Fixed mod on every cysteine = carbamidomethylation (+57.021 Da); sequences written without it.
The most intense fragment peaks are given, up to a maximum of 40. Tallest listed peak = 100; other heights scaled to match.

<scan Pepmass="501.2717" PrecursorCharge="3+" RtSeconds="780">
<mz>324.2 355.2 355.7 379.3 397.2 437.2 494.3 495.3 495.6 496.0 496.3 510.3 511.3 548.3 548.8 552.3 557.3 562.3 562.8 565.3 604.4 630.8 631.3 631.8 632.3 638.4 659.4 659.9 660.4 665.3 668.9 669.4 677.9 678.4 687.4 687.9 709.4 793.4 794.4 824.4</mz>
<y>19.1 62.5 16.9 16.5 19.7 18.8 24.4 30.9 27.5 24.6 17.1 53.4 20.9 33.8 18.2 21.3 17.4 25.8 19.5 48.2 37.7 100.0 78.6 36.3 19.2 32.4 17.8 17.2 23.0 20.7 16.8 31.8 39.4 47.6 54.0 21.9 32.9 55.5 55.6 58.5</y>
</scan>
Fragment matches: 355.2: y6++ | 379.3: b3+ | 397.2: b7++ | 494.3: b4+ | 495.3: precursor-H2O+++ | 510.3: y4+ | 511.3: y4+ isotope | 548.3: b5-NH3+ | 562.3: y10++ | 565.3: b5+ | 604.4: b11++ | 630.8: y11++ | 638.4: y5+ | 659.9: b12-H2O++ | 668.9: b12++ | 678.4: b6+ | 687.4: y12++ | 709.4: y6+ | 793.4: b7+ | 824.4: y7+
Putative IDs: {"KLHDALDAKSKEF": 0.99}
PTMs: none
Cleavages seen: 11 of 12
Protein's organism: Homo sapiens
Measured neutral mass: 1500.793 Da
Peptide ends: one end was not made by the enzyme

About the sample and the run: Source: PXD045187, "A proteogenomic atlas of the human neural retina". Organism of origin: Homo sapiens. Recorded for this sample: material: neural retina; clinical group: healthy (no visual impairment). Protease: chymotrypsin. Acquired on timsTOF Pro 2. Fragments were measured at unit resolution, so match them within 0.5 m/z.